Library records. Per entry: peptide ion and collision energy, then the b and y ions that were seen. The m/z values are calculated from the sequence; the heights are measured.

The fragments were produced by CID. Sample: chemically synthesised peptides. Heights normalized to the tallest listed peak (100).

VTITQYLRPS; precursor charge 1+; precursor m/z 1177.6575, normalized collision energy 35
415.255:1 (b4)
472.288:2 (y4)
543.314:3 (b5)
635.351:4 (y5)
706.377:7 (b6)
763.410:5 (y6)
819.461:4 (b7)
864.457:5 (y7)
975.562:100 (b8)
977.541:5 (y8)
1072.615:21 (b9)
1078.589:1 (y9)

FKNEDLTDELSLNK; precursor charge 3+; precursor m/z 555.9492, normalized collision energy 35
231.140:2 (y4^2+)
261.156:12 (y2)
276.171:7 (b2)
287.682:3 (y5^2+)
317.645:2 (b5^2+)
352.203:3 (y6^2+)
374.240:34 (y3)
409.716:18 (y7^2+)
424.711:31 (b7^2+)
460.240:36 (y8^2+)
461.272:100 (y4)
482.225:32 (b8^2+)
516.782:5 (y9^2+)
519.256:6 (b4)
546.746:34 (b9^2+)
574.356:59 (y5)
603.288:57 (b10^2+)
634.283:10 (b5)
638.817:3 (y11^2+)
646.804:23 (b11^2+)
695.838:5 (y12^2+)
703.398:43 (y6)
747.367:31 (b6)
760.367:42 (b13^2+)
818.425:51 (y7)
848.415:18 (b7)
919.473:14 (y8)
963.442:6 (b8)
1092.484:9 (b9)

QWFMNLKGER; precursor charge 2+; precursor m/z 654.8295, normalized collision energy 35
315.145:15 (b2)
361.183:62 (y3)
424.226:15 (y7^2+)
462.214:23 (b3)
489.278:54 (y4)
497.761:31 (y8^2+)
567.774:15 (b9^2+)
590.800:46 (y9^2+)
593.254:15 (b4)
602.362:31 (y5)
716.405:38 (y6)
847.445:46 (y7)
994.514:100 (y8)
1134.540:15 (b9)

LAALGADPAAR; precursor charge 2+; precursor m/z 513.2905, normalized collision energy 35
185.128:10 (b2)
256.166:28 (b3)
369.250:27 (b4)
385.711:5 (y8^2+)
414.246:18 (y4)
421.230:26 (y9^2+)
426.271:11 (b5)
456.749:2 (y10^2+)
497.308:12 (b6)
529.273:18 (y5)
600.310:24 (y6)
612.335:11 (b7)
657.331:100 (y7)
770.416:19 (y8)
841.453:13 (y9)
851.462:2 (b10)